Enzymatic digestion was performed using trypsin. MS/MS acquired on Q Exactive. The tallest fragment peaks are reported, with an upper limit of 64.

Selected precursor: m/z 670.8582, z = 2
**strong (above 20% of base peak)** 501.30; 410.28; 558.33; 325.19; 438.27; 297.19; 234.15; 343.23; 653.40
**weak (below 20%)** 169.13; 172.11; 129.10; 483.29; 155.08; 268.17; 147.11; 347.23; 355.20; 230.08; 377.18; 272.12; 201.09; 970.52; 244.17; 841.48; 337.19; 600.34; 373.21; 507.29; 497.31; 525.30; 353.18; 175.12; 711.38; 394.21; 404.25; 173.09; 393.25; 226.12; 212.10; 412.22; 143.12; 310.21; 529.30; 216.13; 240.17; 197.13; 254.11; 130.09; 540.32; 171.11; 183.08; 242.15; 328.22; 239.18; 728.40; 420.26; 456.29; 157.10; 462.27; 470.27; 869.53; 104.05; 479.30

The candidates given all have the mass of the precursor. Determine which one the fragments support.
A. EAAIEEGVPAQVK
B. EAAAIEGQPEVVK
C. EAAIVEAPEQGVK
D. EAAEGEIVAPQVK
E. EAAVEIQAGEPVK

EAAVEIQAGEPVK, choice E. The matched b and y ions number 3 for A, 3 for B, 4 for C, 3 for D and 9 for E.

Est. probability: 99%
Fragment matches: y3 = 343.23, y1-H2O = 129.10, y1 = 147.11, b3 = 272.12, b2 = 201.09, y9 = 970.52, y8 = 841.48, y6 = 600.34, b4-H2O = 353.18, y7-NH3 = 711.38, a2 = 173.09, y5 = 529.30, b3-H2O = 254.11, y1-NH3 = 130.09, b2-H2O = 183.08, y7 = 728.40